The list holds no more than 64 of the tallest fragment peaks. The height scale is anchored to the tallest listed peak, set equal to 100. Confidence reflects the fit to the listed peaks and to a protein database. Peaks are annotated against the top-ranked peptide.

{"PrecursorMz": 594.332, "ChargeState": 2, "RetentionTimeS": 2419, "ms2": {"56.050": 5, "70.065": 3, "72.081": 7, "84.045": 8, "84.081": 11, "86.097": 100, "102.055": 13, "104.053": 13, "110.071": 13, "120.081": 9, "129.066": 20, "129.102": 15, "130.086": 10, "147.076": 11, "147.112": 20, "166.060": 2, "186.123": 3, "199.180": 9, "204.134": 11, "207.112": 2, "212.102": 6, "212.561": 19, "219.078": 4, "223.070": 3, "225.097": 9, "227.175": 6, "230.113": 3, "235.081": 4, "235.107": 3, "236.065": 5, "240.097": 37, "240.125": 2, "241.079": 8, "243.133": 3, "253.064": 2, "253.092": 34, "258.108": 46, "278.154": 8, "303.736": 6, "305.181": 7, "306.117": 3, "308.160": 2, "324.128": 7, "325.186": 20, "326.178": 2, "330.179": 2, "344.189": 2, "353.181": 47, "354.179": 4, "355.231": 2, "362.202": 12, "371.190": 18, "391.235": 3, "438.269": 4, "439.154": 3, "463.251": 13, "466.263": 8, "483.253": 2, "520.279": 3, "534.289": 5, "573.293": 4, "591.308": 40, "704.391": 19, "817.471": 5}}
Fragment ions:
86.097: immonium L/I
353.181: b3-H2O+
258.108: b2+
591.308: y7+
240.097: b2-H2O+
147.112: y1+
129.066: int GA
704.391: y8+
371.190: b3+
129.102: y1-H2O+
463.251: y5+
102.055: a1+
362.202: y4+
84.081: immonium K-NH3
204.134: y2+
130.086: y1-NH3+
199.180: int IL-CO
466.263: b4-H2O+
84.045: immonium E-H2O
241.079: b2-NH3+
305.181: y3+
227.175: int IL
534.289: y6+
817.471: y9+
573.293: y7-H2O+
186.123: y2-H2O+
230.113: a2+
355.231: int QIL
344.189: y4-H2O+
Match: EQILLGATGTGK
Confidence: 90%
Mods: none
Chemical formula: C51H90N14O18
Monoisotopic mass: 1186.6558 Da
Matched intensity: 69%
Bond coverage: 10 of 11
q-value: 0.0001
Source protein: UvrABC system protein B (uvrB, A0ABM9MZS2)
Observed mass: 1186.649 Da

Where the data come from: Species: Fructobacillus tropaeoli. Sample conditions: strain: CRL 2034; material: cell-free extract; medium: MRSf; time: 24 h growth; extract: size-exclusion chromatography selenium peak fraction, trypsin digest. Peptides were produced with trypsin as the protease. These are HCD spectra acquired on Q Exactive HF.